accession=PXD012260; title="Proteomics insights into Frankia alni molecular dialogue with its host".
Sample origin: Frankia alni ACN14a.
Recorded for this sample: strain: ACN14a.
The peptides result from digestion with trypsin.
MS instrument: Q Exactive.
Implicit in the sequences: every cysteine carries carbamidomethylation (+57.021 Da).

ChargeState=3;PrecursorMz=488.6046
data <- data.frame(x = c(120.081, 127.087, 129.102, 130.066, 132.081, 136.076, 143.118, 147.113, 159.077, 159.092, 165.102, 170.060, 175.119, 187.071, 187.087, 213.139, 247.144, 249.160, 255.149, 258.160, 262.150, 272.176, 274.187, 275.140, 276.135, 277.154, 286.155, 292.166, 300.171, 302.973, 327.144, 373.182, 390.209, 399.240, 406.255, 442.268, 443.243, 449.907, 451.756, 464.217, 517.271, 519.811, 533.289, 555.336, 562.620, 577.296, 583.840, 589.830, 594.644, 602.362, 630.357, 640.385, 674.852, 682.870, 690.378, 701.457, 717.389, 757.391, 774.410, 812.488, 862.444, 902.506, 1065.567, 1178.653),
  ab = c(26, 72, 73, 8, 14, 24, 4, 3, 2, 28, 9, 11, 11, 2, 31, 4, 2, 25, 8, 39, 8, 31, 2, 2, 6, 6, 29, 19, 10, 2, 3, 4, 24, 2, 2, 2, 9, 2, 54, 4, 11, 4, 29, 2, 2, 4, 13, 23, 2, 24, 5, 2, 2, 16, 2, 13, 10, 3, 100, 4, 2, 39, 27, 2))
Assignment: VWIYKGDIVQSR (99%)
Monoisotopic mass: 1462.7932 Da
Precursor mass error: -0.9 ppm
Cleavages seen: 10 of 11
Protein's organism: Frankia alni
Neutral mass: 1462.792 Da
Order not fixed by the main ion series: I8-V9
Identified fragments:
136.08	Imm-Y
159.09	Imm-W
175.12	y(1)
249.16	internal-IY-CO
258.16	a(2)
262.15	y(2)
272.18	internal-WI-CO
277.15	internal-IY
286.16	b(2)
292.17	internal-YK
300.17	internal-WI
373.18	y(3)-NH3
390.21	y(3)
399.24	b(3)
443.24	y(8)-NH3^2
451.76	y(8)^2
464.22	internal-YKGD
533.29	y(9)^2
589.83	y(10)^2
602.36	y(5)
682.87	y(11)^2
717.39	y(6)
774.41	y(7)
862.44	b(7)
902.51	y(8)
1065.57	y(9)
1178.65	y(10)